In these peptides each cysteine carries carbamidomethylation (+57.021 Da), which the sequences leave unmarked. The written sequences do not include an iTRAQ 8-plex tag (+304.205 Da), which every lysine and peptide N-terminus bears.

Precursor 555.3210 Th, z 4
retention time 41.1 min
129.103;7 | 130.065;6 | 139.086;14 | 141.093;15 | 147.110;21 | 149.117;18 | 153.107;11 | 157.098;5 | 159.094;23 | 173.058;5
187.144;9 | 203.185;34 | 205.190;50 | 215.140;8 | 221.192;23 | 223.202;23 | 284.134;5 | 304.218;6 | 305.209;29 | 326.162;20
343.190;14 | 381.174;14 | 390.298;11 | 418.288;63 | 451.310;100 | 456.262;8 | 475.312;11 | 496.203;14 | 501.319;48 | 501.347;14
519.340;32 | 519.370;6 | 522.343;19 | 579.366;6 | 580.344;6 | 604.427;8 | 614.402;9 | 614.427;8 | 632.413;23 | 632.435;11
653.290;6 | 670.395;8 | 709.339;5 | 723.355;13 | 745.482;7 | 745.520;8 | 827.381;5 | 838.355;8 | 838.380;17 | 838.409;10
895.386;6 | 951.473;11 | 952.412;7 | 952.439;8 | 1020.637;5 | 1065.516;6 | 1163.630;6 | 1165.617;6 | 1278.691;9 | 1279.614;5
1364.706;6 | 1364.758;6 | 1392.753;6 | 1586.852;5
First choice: ITLLWRPPADDGGAK
Confidence in the match: fairly confident
Competing matches: none
Mods: only the fixed ones
Molecular formula: C87[13C]14H164N26[15N]2O27
Calculated monoisotopic mass: 2217.2731 Da
Share of listed intensity explained: 38%
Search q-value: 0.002
Observed mass: 2217.255 Da
Peak identities:
129.103;7 "none" | 130.065;6 "none" | 139.086;14 "none" | 141.093;15 "none" | 147.110;21 "none" | 149.117;18 "none" | 153.107;11 "none" | 157.098;5 "none" | 159.094;23 "Imm-W" | 173.058;5 "none"
187.144;9 "none" | 203.185;34 "none" | 205.190;50 "none" | 215.140;8 "none" | 221.192;23 "none" | 223.202;23 "none" | 284.134;5 "none" | 304.218;6 "none" | 305.209;29 "cleaved tag" | 326.162;20 "none"
343.190;14 "none" | 381.174;14 "internal PPAD" | 390.298;11 "a1" | 418.288;63 "b1" | 451.310;100 "y1" | 456.262;8 "none" | 475.312;11 "none" | 496.203;14 "internal PPADD" | 501.319;48 "none" | 501.347;14 "none"
519.340;32 "b2" | 519.370;6 "none" | 522.343;19 "y2" | 579.366;6 "y3" | 580.344;6 "none" | 604.427;8 "a3" | 614.402;9 "none" | 614.427;8 "b3-H2O" | 632.413;23 "none" | 632.435;11 "b3"
653.290;6 "none" | 670.395;8 "none" | 709.339;5 "none" | 723.355;13 "none" | 745.482;7 "none" | 745.520;8 "b4" | 827.381;5 "none" | 838.355;8 "none" | 838.380;17 "none" | 838.409;10 "none"
895.386;6 "none" | 951.473;11 "none" | 952.412;7 "none" | 952.439;8 "none" | 1020.637;5 "none" | 1065.516;6 "none" | 1163.630;6 "none" | 1165.617;6 "none" | 1278.691;9 "none" | 1279.614;5 "none"
1364.706;6 "none" | 1364.758;6 "none" | 1392.753;6 "none" | 1586.852;5 "y12"

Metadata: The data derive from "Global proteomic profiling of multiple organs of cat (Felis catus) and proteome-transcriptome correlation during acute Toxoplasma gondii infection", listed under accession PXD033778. The sample material stems from Felis catus. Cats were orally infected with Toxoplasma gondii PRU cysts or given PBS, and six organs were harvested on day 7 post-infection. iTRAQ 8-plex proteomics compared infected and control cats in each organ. Sample conditions: time: 7 days post-infection. Proteolytic enzyme: trypsin. Source instrument: TripleTOF 5600.